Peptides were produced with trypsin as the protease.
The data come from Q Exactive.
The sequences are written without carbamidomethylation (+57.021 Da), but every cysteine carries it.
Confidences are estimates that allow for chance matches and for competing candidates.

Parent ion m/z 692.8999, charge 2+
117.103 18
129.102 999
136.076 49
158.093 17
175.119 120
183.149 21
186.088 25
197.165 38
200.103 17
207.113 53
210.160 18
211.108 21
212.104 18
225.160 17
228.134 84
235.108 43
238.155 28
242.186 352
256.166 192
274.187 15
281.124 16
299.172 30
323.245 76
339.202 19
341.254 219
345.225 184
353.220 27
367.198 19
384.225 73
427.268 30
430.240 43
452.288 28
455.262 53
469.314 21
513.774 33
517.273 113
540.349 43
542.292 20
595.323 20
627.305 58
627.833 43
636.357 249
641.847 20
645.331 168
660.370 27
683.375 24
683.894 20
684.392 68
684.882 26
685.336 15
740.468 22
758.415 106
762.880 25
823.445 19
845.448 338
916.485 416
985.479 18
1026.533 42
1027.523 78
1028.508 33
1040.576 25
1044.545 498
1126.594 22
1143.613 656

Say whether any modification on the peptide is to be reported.
None to report.

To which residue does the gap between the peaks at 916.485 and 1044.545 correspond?
The gap comes to 128.060. The residue that fits is glutamine (Q), residue mass 128.059.

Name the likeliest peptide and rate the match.
  IKVQASIQGDAVR (confidence 0.99)

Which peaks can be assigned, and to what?
* 175.12 = y1
* 274.19 = y2
* 345.23 = y3
* 517.27 = y5
* 645.33 = y6
* 758.42 = y7
* 845.45 = y8
* 916.49 = y9
* 1044.55 = y10
* 1143.61 = y11
* 636.36 = y12++
* 242.19 = b2
* 341.25 = b3
* 469.31 = b4
* 540.35 = b5
* 740.47 = b7
* 1040.58 = b10
* 158.09 = y1-NH3
* 1026.53 = y10-H2O
* 1027.52 = y10-NH3
* 513.77 = y10-H2O++
* 1126.59 = y11-NH3
* 225.16 = b2-NH3
* 323.25 = b3-H2O
* 452.29 = b4-NH3
* 683.89 = p-H2O++
* 684.39 = p-NH3++
* 186.09 = int(QG)
* 200.10 = int(QA)
* 228.13 = int(VQ)
* 299.17 = int(VQA)
* 427.27 = int(KVQA)

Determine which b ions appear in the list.
b2, b3, b4, b5, b7 and b10.